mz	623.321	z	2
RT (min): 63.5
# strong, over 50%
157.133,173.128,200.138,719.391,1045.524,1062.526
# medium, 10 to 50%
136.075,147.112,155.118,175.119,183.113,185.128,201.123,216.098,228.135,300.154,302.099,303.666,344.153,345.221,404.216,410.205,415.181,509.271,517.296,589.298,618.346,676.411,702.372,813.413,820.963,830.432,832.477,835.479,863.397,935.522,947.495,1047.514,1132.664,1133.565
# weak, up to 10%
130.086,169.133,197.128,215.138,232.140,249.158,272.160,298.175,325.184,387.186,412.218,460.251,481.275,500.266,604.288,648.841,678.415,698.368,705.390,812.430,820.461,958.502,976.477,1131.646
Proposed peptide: TVSQQLEDLGR 99%
Formula: C51H88N16O20
Theoretical neutral mass: 1244.6361 Da
Stretches of unproven order: T1-V2
Peak assignments: a2 (173.13) | y1 (175.12) | b2-H2O (183.11) | b2 (201.12) | y2 (232.14) | internal SQQ (344.15) | y3 (345.22) | internal EDLG (415.18) | y4 (460.25) | y5 (589.30) | y6 (702.37) | y7-H2O (812.43) | y7-NH3 (813.41) | y7 (830.43) | y8 (958.50) | y9 (1045.52)
Probably co-isolated: NLPPSGAVPVTGTPPHVVK, 3+, precursor 623.02. Ions: y1 (147.11) | b2 (228.14) | b3 (325.18) | b5 (509.27) | y6 (676.41) | y9 (935.52) | y11 (1131.65)

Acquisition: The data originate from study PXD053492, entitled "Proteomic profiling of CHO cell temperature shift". organism=Cricetulus griseus. Protein digestion was performed with trypsin. Tandem mass spectra were obtained on Orbitrap Eclipse by means of HCD fragmentation.